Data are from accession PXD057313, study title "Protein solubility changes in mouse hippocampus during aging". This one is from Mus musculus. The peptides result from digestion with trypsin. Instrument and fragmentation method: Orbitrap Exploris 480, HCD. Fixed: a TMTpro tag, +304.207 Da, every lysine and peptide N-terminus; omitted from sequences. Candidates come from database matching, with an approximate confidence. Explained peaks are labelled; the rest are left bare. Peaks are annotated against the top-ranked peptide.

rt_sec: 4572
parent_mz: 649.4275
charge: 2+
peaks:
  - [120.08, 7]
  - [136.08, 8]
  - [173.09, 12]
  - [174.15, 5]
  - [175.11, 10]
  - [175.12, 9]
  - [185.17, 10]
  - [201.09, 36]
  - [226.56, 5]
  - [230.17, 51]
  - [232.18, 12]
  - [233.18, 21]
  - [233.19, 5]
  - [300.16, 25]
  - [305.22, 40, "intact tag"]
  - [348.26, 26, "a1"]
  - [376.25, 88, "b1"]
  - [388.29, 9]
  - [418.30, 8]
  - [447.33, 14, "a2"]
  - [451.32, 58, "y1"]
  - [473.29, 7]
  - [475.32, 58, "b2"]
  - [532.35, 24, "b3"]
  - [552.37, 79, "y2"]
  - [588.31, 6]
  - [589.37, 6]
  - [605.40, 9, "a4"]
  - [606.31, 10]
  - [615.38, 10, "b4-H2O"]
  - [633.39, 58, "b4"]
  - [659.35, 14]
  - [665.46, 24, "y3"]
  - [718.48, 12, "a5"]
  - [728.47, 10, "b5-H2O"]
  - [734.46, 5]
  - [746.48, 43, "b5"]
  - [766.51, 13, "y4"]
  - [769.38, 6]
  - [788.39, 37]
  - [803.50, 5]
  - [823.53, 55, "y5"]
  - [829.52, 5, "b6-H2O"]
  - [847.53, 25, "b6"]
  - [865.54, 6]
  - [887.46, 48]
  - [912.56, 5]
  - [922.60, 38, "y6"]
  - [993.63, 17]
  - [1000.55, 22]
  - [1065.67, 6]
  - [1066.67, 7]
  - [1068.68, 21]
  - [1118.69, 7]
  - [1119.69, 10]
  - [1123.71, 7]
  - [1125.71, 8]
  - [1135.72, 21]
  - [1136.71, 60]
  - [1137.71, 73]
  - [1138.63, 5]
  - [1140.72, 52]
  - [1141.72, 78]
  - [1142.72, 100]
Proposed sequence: AVGTITK
ID confidence: confident
PTMs: only the fixed ones
Monoisotopic mass: 1296.8262 Da
Matched intensity: 44%
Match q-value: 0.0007
Protein match: GTP-binding protein 1 (Gtpbp1, O08582)
Protein's organism: Mus musculus
Order not shown by the fragments: none